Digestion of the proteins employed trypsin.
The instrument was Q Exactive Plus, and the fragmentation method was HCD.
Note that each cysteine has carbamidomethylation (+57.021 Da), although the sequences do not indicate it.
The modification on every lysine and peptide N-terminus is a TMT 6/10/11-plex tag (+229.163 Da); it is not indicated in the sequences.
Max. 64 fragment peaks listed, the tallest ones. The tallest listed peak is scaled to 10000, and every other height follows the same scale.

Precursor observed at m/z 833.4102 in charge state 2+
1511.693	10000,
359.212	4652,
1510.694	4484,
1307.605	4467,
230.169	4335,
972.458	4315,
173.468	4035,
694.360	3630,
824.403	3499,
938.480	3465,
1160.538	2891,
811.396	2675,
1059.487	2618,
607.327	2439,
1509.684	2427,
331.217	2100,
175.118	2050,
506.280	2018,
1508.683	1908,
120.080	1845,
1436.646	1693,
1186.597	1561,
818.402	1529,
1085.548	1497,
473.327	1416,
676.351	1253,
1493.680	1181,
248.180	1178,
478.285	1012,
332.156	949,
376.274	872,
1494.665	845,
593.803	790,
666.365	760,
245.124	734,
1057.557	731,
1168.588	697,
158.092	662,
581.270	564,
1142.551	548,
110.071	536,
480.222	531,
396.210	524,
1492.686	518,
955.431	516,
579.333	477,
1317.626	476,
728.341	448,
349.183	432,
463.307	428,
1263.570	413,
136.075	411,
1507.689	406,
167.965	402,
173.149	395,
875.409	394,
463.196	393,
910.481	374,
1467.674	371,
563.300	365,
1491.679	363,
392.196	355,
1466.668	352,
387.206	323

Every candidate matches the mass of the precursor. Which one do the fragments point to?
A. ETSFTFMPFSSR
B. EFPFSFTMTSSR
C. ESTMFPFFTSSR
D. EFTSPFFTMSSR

Which one? D, EFTSPFFTMSSR. b and y ions matched in the spectrum: 8 for A, 10 for B, 6 for C and 18 for D.

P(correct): 0.99
Assigned peaks: 175.118 y1 | 349.183 y3 | 480.222 y4 | 581.270 y5 | 728.341 y6 | 875.409 y7 | 972.458 y8 | 1059.487 y9 | 1160.538 y10 | 1307.605 y11 | 359.212 b1 | 506.280 b2 | 607.327 b3 | 694.360 b4 | 938.480 b6 | 1085.548 b7 | 1186.597 b8 | 1317.626 b9 | 158.092 y1-NH3 | 245.124 y2-NH3 | 332.156 y3-NH3 | 463.196 y4-NH3 | 955.431 y8-NH3 | 676.351 b4-H2O | 1168.588 b8-H2O | 331.217 a1 | 478.285 a2 | 579.333 a3 | 666.365 a4 | 910.481 a6 | 1057.557 a7 | 824.403 prec-H2O^2+ | 392.196 int(PFF) | 120.080 imm(F) | 230.169 cleaved tag